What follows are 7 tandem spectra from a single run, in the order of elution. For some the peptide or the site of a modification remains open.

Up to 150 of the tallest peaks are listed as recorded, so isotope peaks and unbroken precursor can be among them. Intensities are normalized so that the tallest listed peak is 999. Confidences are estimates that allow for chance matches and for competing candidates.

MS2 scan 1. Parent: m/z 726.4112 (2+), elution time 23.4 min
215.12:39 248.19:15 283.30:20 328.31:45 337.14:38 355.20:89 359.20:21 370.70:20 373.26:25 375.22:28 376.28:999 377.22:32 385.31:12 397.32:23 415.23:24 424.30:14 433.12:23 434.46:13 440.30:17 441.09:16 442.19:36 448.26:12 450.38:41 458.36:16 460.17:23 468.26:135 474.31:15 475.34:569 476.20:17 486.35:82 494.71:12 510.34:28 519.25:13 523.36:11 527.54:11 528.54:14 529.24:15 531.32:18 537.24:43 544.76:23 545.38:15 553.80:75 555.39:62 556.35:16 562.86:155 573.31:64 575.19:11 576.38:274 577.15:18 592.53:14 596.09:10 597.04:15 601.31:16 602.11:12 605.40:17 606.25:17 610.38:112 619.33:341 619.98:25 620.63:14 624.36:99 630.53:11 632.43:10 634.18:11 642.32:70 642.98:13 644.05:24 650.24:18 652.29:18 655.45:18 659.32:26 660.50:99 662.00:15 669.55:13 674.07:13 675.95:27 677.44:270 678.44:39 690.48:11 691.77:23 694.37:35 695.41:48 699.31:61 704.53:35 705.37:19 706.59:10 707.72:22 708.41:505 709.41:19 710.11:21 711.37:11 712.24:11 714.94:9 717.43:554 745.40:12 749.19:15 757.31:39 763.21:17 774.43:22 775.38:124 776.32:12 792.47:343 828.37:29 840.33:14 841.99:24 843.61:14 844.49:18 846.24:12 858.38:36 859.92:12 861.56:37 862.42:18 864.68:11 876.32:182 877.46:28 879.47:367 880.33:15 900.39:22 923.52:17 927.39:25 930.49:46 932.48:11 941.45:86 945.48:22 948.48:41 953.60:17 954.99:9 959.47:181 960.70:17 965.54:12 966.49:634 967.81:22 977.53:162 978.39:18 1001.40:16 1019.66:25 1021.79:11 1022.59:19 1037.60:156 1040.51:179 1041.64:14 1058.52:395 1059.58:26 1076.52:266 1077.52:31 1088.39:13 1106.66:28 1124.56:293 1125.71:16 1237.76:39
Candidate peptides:
1. TLISASSDTTVK(tmt)	0.99
Molecular formula: C59[13C]4H111N14[15N]O23; Monoisotopic mass: 1450.8082 Da; Cleavages seen: 11 of 11
Ion assignments: 215.12 = b2, 328.31 = b3, 359.20 = y1-NH3, 376.28 = y1, 377.22 = y1 M+1, 397.32 = b4-H2O, 415.23 = b4, 468.26 = b5-H2O, 475.34 = y2, 476.20 = y2 M+1, 486.35 = b5, 555.39 = b6-H2O, 556.35 = b6-H2O M+1, 562.86 = y9^2, 573.31 = b6, 576.38 = y3, 610.38 = y10-H2O^2, 619.33 = y10^2, 642.32 = b7-H2O, 660.50 = b7 or y4-NH3, 675.95 = y11^2, 677.44 = y4, 678.44 = y4 M+1, 717.43 = precursor-H2O^2, 757.31 = b8-H2O, 774.43 = y5-H2O, 775.38 = b8, 776.32 = b8 M+1, 792.47 = y5, 858.38 = b9-H2O, 861.56 = y6-H2O, 876.32 = b9, 877.46 = b9 M+1, 879.47 = y6, 880.33 = y6 M+1, 948.48 = y7-H2O, 959.47 = b10-H2O, 966.49 = y7, 977.53 = b10, 978.39 = b10 M+1, 1037.60 = y8, 1058.52 = b11-H2O, 1059.58 = b11-H2O M+1, 1076.52 = b11, 1077.52 = b11 M+1, 1106.66 = y9-H2O, 1124.56 = y9, 1125.71 = y9 M+1, 1237.76 = y10

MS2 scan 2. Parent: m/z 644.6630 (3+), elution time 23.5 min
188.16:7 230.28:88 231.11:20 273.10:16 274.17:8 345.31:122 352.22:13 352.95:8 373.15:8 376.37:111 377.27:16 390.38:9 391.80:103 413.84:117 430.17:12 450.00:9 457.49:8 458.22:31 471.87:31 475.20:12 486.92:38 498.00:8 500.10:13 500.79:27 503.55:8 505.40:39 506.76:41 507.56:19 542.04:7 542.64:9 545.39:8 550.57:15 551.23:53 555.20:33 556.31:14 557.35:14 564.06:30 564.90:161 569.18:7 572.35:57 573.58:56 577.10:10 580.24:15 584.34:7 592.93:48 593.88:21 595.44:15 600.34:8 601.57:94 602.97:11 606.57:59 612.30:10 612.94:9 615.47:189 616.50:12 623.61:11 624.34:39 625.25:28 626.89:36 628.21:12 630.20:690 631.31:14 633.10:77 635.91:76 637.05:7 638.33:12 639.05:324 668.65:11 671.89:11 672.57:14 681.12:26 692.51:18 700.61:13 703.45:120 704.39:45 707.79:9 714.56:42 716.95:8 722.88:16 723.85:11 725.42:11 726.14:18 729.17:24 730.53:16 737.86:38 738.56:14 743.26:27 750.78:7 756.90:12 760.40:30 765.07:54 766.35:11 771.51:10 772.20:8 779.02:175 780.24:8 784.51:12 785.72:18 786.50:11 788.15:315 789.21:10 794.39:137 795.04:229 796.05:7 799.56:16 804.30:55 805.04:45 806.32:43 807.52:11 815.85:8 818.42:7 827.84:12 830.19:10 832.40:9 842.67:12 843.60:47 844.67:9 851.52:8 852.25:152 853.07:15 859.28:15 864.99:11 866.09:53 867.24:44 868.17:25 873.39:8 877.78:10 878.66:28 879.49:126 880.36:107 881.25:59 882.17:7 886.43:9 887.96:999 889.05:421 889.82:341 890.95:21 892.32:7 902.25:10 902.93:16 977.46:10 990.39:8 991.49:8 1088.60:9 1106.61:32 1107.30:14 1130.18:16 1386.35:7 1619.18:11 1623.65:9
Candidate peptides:
1. (tmt)-DINAYNGETPTEK(tmt), carrying a sodium ion in place of a proton (+21.982 Da) at an undetermined site	0.90
Taxon: Mus musculus
Ion assignments: 345.31 = b1, 376.37 = y1, 377.27 = y1 M+1, 458.22 = b2, 505.40 = y2, 506.76 = y7^2, 564.06 = y8^2, 564.90 = b8^2, 572.35 = b3, 615.47 = b9^2 or a4, 639.05 = precursor-H2O^3, 681.12 = y10^2, 703.45 = y4, 704.39 = y4 M+1, 714.56 = b11^2, 737.86 = y11^2, 779.02 = b12^2, 794.39 = y12^2, 806.32 = b5, 807.52 = b5 M+1

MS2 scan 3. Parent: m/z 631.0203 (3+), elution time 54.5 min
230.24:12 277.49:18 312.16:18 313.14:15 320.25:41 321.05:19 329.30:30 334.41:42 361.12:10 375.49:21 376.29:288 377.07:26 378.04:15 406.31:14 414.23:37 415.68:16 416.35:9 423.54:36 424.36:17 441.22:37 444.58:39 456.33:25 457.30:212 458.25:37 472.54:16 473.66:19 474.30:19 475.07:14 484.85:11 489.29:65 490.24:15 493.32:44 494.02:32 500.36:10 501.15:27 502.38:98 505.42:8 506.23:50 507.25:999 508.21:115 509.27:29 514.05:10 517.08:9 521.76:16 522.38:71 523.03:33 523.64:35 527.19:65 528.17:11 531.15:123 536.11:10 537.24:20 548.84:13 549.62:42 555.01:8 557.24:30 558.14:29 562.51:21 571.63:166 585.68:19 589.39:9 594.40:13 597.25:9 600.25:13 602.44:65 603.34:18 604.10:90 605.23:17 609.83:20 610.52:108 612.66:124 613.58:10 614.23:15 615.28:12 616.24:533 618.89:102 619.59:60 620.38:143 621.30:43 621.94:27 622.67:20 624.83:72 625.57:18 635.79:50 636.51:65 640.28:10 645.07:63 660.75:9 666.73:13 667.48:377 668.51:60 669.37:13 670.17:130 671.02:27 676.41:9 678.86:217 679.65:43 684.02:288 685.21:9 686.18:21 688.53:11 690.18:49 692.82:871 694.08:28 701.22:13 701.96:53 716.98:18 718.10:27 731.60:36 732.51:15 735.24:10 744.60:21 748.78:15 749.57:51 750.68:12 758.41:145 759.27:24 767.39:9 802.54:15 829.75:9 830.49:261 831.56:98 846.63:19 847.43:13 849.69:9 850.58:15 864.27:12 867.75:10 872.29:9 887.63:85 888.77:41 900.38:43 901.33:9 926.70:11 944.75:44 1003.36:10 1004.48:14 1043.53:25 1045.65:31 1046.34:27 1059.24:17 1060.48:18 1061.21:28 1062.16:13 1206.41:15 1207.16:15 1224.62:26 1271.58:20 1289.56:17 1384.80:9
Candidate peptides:
1. (tmt)-VQPIYGGTN(-nh3)EIMK(tmt)	0.90
Molecular formula: C80[13C]8H141N17[15N]2O24S; Monoisotopic mass: 1890.0327 Da; Cleavages seen: 10 of 12
Ion assignments: 329.30 = b1, 376.29 = y1, 457.30 = b2, 458.25 = b2 M+1, 489.29 = y2-H2O, 490.24 = y2-H2O M+1, 507.25 = y2, 508.21 = y2 M+1, 531.15 = y8^2, 571.63 = b9^2, 612.66 = y9^2, 620.38 = y3, 621.30 = y3 M+1, 636.51 = b10^2, 667.48 = b4, 668.51 = b4 M+1, 684.02 = b11-H2O^2, 692.82 = b11^2, 718.10 = y11^2, 758.41 = b12^2, 830.49 = b5, 831.56 = b5 M+1, 887.63 = b6, 888.77 = b6 M+1, 1043.53 = y8-H2O, 1045.65 = b8, 1224.62 = y9

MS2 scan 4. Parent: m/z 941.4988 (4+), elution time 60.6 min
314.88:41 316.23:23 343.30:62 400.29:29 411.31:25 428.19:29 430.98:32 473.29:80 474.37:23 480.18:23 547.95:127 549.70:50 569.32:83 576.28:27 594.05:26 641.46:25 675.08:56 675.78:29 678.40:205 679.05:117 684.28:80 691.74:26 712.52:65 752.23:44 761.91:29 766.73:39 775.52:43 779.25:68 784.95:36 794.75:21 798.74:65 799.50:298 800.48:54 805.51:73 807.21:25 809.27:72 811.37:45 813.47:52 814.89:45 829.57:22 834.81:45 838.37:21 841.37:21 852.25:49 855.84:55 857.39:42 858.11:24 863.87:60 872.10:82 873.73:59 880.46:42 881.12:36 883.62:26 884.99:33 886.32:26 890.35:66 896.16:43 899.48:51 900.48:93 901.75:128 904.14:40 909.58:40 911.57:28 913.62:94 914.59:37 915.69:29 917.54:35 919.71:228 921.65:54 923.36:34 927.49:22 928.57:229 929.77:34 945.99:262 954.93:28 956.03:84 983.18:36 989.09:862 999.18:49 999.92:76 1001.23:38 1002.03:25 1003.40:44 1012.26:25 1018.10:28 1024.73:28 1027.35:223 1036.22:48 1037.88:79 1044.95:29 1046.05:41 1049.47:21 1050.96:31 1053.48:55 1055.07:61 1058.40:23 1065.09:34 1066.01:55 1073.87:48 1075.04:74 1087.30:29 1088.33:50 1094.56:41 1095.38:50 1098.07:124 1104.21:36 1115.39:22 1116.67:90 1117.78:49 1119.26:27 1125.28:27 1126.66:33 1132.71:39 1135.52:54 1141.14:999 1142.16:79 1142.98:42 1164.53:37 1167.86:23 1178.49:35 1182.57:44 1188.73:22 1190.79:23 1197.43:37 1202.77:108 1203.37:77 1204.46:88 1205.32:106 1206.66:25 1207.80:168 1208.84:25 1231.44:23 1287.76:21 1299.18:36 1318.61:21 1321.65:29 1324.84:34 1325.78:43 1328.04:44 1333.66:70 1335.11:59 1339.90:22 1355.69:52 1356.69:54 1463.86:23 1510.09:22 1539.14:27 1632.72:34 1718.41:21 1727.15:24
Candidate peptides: no reliable match

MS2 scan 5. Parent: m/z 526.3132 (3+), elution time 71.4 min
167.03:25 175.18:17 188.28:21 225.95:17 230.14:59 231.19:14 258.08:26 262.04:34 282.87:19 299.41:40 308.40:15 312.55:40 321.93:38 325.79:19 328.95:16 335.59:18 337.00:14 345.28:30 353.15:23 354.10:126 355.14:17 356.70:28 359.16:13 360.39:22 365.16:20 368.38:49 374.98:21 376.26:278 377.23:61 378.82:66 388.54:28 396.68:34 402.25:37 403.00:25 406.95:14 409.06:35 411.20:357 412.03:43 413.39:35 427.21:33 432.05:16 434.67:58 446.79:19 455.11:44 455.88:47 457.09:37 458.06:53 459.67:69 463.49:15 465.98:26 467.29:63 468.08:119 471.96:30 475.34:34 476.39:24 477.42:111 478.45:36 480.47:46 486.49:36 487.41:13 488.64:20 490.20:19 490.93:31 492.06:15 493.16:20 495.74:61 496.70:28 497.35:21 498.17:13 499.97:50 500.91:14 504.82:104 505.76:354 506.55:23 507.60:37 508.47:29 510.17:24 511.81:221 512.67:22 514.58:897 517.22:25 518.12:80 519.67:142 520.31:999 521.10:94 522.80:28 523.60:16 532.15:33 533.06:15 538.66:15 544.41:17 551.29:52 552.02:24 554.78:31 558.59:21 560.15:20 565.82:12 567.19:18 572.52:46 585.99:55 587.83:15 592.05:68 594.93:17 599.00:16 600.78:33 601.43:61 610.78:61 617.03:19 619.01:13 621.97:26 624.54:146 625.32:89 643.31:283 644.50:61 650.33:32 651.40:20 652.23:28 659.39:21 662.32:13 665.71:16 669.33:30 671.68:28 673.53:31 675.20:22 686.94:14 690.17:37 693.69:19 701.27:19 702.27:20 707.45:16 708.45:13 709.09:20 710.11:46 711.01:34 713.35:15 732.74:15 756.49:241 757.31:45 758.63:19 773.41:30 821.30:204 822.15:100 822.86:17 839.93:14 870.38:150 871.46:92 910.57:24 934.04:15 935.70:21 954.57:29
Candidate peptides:
1. (tmt)-DIQGLPRHAALR via the M+1 peak	0.50
Ion assignments: 345.28 = b1, 411.20 = y7^2, 505.76 = b7^2, 520.31 = precursor-H2O^3, 643.31 = b4, 644.50 = b4 M+1, 756.49 = b5, 757.31 = b5 M+1

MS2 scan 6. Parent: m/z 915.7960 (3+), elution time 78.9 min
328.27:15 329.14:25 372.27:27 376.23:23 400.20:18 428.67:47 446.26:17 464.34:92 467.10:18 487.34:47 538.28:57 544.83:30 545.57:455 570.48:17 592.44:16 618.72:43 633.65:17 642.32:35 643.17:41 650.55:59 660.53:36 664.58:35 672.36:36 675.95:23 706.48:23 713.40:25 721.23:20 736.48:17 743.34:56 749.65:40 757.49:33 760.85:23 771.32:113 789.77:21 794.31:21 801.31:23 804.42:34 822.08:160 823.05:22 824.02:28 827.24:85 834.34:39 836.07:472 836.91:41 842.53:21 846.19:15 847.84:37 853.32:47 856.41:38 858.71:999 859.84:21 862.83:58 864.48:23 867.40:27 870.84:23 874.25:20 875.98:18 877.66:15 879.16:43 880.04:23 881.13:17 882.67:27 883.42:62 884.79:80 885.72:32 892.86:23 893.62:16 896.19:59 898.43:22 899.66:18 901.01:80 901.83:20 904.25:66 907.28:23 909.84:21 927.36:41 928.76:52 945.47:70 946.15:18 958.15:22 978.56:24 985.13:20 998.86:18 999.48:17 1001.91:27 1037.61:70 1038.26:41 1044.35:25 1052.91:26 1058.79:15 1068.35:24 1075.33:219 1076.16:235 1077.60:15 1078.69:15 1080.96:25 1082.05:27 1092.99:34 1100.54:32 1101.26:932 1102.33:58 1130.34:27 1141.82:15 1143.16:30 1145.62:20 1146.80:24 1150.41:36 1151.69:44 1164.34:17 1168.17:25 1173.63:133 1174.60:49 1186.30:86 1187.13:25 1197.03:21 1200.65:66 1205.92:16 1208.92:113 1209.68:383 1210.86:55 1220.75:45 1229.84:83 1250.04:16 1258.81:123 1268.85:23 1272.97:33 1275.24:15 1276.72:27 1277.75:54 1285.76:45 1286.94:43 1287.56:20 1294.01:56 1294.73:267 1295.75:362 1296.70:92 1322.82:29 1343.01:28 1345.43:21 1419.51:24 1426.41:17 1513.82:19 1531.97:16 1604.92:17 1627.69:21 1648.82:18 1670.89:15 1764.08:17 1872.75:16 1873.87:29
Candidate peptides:
1. (tmt)-VASGQALAAFC(cam)LTEPSSGSDVASIR + a sodium ion in place of a proton (+21.982 Da) (site open)	0.90
Taxon: Mus musculus
Ion assignments: 329.14 = b1, 464.34 = b8^2, 487.34 = b3, 545.57 = y5, 642.32 = y6-H2O, 672.36 = b5, 743.34 = b6, 804.42 = y8, 827.24 = b14-H2O^2, 836.07 = b14^2, 856.41 = b7, 945.47 = y18^2, 978.56 = y10, 1037.61 = y20^2, 1075.33 = y11, 1101.26 = b20^2, 1145.62 = b10, 1173.63 = y23^2, 1186.30 = b22^2, 1208.92 = y24^2, 1229.84 = b23^2

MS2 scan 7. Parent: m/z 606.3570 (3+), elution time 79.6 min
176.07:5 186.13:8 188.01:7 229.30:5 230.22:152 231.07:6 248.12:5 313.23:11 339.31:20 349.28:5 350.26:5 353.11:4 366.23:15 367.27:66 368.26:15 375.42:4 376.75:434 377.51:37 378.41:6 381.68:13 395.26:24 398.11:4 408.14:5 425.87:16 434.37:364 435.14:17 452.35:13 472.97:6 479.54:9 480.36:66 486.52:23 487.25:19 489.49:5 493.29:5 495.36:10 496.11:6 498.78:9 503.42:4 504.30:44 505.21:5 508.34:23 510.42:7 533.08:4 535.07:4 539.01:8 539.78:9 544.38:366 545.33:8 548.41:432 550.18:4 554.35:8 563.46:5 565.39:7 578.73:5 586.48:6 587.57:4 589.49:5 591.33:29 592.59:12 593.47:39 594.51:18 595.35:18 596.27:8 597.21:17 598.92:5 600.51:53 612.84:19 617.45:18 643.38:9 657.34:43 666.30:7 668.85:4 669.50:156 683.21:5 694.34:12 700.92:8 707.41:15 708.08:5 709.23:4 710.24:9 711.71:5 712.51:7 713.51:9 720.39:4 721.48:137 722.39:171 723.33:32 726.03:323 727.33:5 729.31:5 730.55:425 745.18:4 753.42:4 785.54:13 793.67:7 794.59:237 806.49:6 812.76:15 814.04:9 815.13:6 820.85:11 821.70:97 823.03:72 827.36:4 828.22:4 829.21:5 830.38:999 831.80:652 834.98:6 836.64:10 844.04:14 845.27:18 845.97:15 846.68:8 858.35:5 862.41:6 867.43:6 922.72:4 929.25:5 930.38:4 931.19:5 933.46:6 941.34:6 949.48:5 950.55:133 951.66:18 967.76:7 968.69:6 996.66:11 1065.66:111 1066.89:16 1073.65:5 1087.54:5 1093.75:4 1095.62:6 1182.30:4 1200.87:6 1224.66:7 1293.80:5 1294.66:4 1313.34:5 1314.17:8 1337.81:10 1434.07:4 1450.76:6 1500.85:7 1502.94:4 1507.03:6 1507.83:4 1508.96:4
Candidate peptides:
1. (tmt)-HLLEVEDLLQK(tmt) with a sodium ion in place of a proton (+21.982 Da); the site is not settled	0.90
Ion assignments: 339.31 = a1, 367.27 = b1, 368.26 = b1 M+1, 434.37 = y5^2, 480.36 = b2, 504.30 = y2, 505.21 = y2 M+1, 544.38 = b7^2, 548.41 = y7^2, 593.47 = b3, 594.51 = b3 M+1, 657.34 = b9^2, 669.50 = y9^2, 721.48 = b10^2, 722.39 = b4, 723.33 = b4 M+1, 726.03 = y10^2, 730.55 = y4, 821.70 = b5, 950.55 = b6, 951.66 = b6 M+1

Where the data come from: Organisms in this study: Homo sapiens and Mus musculus. The study asks how the CTLH (GID) ubiquitin ligase complex, directed by YPEL5, eliminates RNA-regulatory proteins during late erythropoiesis. These runs are the 12 basic reversed-phase fractions of one TMT-multiplexed proteomics experiment on sorted blood reticulocytes, apparently comparing mice deficient in UBE2H or MAEA (CTLH pathway components) with controls. Sample conditions: material: sorted blood reticulocytes; method: TMT multiplexed, SPS-MS3 with FAIMS; fraction: BPRP fraction 09. The peptides come from proteins digested with trypsin. Fragmentation type: CID. The fragment scans are low resolution (about ±0.5 m/z).